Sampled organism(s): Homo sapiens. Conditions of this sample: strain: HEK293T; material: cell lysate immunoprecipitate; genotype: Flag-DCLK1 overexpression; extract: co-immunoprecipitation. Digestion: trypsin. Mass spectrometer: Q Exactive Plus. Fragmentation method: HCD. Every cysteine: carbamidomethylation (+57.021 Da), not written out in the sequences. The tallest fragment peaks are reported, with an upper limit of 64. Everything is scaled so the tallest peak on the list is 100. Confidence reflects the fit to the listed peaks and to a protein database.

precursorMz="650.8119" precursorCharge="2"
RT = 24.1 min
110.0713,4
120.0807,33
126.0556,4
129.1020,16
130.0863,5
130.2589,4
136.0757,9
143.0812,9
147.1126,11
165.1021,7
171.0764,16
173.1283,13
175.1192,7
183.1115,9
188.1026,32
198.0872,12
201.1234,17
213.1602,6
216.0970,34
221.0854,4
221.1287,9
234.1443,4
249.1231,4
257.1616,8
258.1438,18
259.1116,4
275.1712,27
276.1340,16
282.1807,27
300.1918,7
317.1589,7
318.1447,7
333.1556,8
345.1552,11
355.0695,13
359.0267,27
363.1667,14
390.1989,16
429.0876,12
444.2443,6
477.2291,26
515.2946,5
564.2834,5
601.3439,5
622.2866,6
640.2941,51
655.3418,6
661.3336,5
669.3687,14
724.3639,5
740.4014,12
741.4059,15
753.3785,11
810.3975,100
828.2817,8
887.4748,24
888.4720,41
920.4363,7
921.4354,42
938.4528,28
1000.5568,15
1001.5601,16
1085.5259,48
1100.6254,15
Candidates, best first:
- NTFQGIYSDQK: high
Modified residues: none | Precursor mass error: -0.2 ppm | Backbone bonds with an ion: 9 of 10 | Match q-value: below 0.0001 | Observed mass: 1299.609 Da | Order not shown by the fragments: N1-T2
Interpreted peaks: imm F at 120.0807; y1-H2O+ at 129.1020; y1-NH3+ at 130.0863; imm Y at 136.0757; y1+ at 147.1126; a2+ at 188.1026; b2-H2O+ at 198.0872; b2+ at 216.0970; TF-CO internal at 221.1287; TF internal at 249.1231; y2-H2O+ at 257.1616; y2-NH3+ at 258.1438; y2+ at 275.1712; FQ internal at 276.1340; FQG internal at 333.1556; b3-H2O+ at 345.1552; b3+ at 363.1667; y3+ at 390.1989; y4+ at 477.2291; y5-H2O+ at 622.2866; y5+ at 640.2941; b6+ at 661.3336; y6+ at 753.3785; y7+ at 810.3975; y8-H2O+ at 920.4363; y8-NH3+ at 921.4354; y8+ at 938.4528; y9+ at 1085.5259